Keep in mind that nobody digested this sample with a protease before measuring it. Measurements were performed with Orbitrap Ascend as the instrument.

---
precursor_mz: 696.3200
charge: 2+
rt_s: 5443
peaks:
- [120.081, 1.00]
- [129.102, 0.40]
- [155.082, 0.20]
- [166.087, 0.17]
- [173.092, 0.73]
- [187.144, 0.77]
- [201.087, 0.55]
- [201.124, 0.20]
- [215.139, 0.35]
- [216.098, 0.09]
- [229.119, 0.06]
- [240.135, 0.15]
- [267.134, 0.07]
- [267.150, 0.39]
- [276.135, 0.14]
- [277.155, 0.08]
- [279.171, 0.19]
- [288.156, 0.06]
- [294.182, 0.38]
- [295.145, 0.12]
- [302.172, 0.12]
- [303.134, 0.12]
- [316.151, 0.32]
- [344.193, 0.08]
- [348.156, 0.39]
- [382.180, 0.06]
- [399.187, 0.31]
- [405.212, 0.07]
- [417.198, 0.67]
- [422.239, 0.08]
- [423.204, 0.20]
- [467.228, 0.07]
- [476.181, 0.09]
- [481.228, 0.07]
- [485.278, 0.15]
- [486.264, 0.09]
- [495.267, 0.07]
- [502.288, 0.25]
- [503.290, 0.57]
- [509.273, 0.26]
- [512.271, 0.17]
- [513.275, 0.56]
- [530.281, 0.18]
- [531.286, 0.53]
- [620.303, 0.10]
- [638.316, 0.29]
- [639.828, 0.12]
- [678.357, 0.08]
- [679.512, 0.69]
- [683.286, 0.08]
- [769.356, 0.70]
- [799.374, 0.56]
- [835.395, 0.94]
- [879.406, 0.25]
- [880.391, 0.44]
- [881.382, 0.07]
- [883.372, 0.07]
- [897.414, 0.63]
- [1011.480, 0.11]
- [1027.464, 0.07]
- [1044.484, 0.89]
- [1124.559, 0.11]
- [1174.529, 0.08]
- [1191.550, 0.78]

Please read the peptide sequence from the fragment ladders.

Precursor m/z 696.3200, charge 2+, neutral mass 1390.625 Da.

y series, read from the C-terminus, beginning at water plus a proton (19.018):
y1 166.087: +147.069 = F
y2 294.182: +128.095 = K
y3 422.239: +128.057 = Q
y4 509.273: +87.034 = S
y5 638.316: +129.043 = E
y6 769.356: +131.040 = M
y7 897.414: +128.058 = Q
y8 1044.484: +147.070 = F
y9 1191.550: +147.066 = F
Delta (MH+ - last y): 200.08 = perhaps A + E (order unknown)

Take a proton (1.007) as the start and read the b series from the N-terminus:
b2 201.087: +200.080 = perhaps A + E, or C + P (order unknown)
b3 348.156: +147.069 = F
b ion 883.372: +535.216 = a gap that this step does not resolve

Together the steps give <gap 200.080>FFQMESQKF, with each open stretch written as its mass.

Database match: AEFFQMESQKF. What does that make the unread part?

200.080 = AE (calculated 200.080)
The peptide's calculated mass is 1390.623 Da.

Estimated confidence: high, 99%
Fragment assignments: 120.081 is imm. F, 1044.484 is y8, 1191.550 is y9, 173.092 is a2, 769.356 is y6, 897.414 is y7, 201.087 is b2, 880.391 is y7-NH3, 348.156 is b3, 267.150 is internal FF-CO, 294.182 is y2, 638.316 is y5, 509.273 is y4, 879.406 is y7-H2O, 423.204 is internal FFQ, 166.087 is y1, 276.135 is internal FQ, 295.145 is internal FF, 620.303 is y5-H2O, 216.098 is internal SQ, 476.181 is internal QMES, 422.239 is y3, 344.193 is internal SQK, 277.155 is y2-NH3, 1174.529 is y9-NH3, 1027.464 is y8-NH3, 883.372 is b7, 405.212 is y3-NH3